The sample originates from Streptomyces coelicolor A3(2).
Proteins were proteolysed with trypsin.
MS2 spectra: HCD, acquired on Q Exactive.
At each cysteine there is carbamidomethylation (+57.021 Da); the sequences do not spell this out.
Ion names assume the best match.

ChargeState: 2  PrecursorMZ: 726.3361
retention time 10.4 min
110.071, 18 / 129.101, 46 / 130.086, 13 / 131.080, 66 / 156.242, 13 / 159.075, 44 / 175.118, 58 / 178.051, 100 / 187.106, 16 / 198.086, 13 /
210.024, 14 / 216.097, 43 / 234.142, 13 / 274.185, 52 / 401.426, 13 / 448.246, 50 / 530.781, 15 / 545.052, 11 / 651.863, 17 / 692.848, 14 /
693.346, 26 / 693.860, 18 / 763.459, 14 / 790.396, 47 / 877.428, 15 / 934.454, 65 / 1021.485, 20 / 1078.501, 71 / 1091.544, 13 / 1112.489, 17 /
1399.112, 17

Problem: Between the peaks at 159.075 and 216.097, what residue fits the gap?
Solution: That is a gap of 57.022, so it matches glycine (G) (residue mass 57.021).

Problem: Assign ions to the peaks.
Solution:
131.08 a2
159.08 b2
175.12 y1
198.09 b3-H2O
216.10 b3
448.25 y4
790.40 y8
877.43 y9
934.45 y10
1021.49 y11
1078.50 y12

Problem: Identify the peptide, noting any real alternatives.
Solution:
#1 SAGSAGSGSGGIDTATR (99%)